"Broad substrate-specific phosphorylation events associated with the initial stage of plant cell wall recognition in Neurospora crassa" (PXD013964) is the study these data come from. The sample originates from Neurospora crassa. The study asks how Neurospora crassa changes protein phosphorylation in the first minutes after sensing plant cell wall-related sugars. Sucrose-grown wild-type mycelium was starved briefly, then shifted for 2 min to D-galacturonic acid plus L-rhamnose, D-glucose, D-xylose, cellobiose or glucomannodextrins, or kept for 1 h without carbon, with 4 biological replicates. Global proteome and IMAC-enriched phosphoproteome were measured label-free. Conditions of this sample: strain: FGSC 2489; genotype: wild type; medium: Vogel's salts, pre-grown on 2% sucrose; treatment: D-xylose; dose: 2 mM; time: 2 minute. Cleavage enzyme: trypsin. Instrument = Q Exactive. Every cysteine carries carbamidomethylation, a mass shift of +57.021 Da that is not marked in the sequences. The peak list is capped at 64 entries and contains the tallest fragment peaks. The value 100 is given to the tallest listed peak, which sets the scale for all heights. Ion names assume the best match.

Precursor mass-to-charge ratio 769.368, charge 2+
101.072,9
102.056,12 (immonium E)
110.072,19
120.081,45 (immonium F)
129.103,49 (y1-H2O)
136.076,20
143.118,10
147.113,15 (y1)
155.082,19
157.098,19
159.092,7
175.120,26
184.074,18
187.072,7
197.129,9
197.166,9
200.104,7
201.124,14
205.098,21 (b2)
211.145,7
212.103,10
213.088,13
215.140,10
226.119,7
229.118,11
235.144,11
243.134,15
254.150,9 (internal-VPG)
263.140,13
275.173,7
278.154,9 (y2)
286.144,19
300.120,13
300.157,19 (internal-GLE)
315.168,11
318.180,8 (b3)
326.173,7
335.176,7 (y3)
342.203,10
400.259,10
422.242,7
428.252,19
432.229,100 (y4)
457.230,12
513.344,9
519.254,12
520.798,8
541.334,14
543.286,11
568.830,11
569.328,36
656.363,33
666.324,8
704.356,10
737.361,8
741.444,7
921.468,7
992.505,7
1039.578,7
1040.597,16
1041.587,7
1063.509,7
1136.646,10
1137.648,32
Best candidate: FGLEGCETLVPGMK, 90%
Matched intensity: 31% | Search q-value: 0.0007 | Source protein: 2-oxoglutarate dehydrogenase, mitochondrial (tca-7, Q7SC30) | Residues: 444-457 | Protein's organism: Neurospora crassa | Measured neutral mass: 1536.721 Da | Residues whose order the peaks leave open: F1-G2, E4-V10